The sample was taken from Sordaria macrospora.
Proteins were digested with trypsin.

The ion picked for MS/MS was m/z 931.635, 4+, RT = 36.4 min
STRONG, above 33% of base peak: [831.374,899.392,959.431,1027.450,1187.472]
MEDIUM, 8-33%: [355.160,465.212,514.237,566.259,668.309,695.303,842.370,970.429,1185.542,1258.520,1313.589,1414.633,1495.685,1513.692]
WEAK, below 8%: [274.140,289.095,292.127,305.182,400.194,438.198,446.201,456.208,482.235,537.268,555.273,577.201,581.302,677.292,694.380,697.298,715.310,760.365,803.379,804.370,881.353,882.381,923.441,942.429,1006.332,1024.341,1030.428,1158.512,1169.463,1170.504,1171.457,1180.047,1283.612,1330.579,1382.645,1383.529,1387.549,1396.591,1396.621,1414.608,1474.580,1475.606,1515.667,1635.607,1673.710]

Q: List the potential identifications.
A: RQDNPGYQPEQTVC[Carbamidomethyl]GSGNTC[Carbamidomethyl]SEAC[Carbamidomethyl]GAGFETC[Carbamidomethyl]ASK, probability 0.99

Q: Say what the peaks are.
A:
- 305.18: y3
- 465.21: y4
- 566.26: y5
- 695.30: y6
- 842.37: y7
- 899.39: y8
- 970.43: y9
- 1027.45: y10
- 1187.47: y11
- 1258.52: y12
- 1387.55: y13
- 1474.58: y14
- 400.19: b3
- 514.24: b4
- 668.31: b6
- 831.37: b7
- 959.43: b8
- 1313.59: b11
- 1414.63: b12
- 1513.69: b13
- 677.29: y6-H2O
- 1169.46: y11-H2O
- 1396.62: b12-H2O
- 1495.69: b13-H2O
- 803.38: a7
- 289.10: int(AC[Carbamidomethyl]G)
- 292.13: int(YQ)
- 355.16: int(QPE)
- 446.20: int(PGYQ)
- 456.21: int(PEQT)
- 555.27: int(PEQTV)
- 715.31: int(PEQTVC[Carbamidomethyl])

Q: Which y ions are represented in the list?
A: y3, y4, y5, y6, y7, y8, y9, y10, y11, y12, y13 and y14.